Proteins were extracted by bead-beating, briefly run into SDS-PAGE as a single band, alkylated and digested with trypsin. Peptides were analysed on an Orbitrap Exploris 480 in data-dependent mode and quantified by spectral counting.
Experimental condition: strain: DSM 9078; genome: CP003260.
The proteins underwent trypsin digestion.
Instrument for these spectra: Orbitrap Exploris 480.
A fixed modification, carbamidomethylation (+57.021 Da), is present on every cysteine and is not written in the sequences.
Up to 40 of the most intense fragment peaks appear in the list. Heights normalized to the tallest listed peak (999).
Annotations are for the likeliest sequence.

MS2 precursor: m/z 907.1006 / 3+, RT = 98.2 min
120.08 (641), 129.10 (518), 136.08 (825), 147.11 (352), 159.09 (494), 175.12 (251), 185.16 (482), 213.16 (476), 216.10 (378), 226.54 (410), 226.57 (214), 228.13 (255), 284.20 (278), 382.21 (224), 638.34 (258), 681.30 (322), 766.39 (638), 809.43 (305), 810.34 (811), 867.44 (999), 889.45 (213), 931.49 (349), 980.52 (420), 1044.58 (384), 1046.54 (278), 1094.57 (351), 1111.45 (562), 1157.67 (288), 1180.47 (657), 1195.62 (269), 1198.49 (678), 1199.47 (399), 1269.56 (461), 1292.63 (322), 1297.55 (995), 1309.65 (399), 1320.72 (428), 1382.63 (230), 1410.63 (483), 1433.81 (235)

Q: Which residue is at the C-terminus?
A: Lysine, symbol K.

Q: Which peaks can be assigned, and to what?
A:
120.08 → immonium F
129.10 → y1-H2O
136.08 → immonium Y
147.11 → y1
159.09 → immonium W
185.16 → internal-VI-CO
213.16 → internal-VI
216.10 → internal-NT
228.13 → internal-IN
638.34 → y5
681.30 → b5
766.39 → y7
810.34 → b6
867.44 → y8
980.52 → y9
1094.57 → y10
1111.45 → b8
1180.47 → b9-H2O
1195.62 → y11
1198.49 → b9
1269.56 → a10
1292.63 → y12-NH3
1297.55 → b10
1309.65 → y12
1382.63 → a11
1410.63 → b11

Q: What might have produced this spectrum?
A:
1) RMTYEEWDSVINTNLTGAFNMVK [very high]